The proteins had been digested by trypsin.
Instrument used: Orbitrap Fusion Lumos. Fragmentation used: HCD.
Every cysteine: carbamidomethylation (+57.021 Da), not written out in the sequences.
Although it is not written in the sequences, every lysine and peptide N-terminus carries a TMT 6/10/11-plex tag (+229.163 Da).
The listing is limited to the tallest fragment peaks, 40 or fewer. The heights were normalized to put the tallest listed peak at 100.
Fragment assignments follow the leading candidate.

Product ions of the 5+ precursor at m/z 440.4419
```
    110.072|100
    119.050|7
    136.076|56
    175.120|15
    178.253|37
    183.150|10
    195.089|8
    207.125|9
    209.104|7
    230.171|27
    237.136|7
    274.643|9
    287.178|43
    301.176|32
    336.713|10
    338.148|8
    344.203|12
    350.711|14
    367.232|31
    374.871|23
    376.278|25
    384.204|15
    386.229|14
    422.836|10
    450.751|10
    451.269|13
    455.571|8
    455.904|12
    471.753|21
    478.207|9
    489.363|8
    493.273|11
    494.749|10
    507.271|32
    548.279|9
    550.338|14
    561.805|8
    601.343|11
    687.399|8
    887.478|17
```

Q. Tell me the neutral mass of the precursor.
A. 2197.173 Da. Working: subtract the proton mass 1.00728 from the m/z, then multiply by 5.

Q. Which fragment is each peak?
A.
- 175.120: y1
- 451.269: y3
- 550.338: y4
- 687.399: y5
- 344.203: y5^2
- 887.478: y7
- 367.232: b1
- 601.343: b3
- 301.176: b3^2
- 350.711: b4^2
- 386.229: b5^2
- 450.751: b6^2
- 237.136: internal HV
- 338.148: internal AEH
- 110.072: imm. H
- 136.076: imm. Y
- 230.171: cleaved tag

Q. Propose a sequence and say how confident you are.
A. HPHVAENSPLAEHVLYR - 99%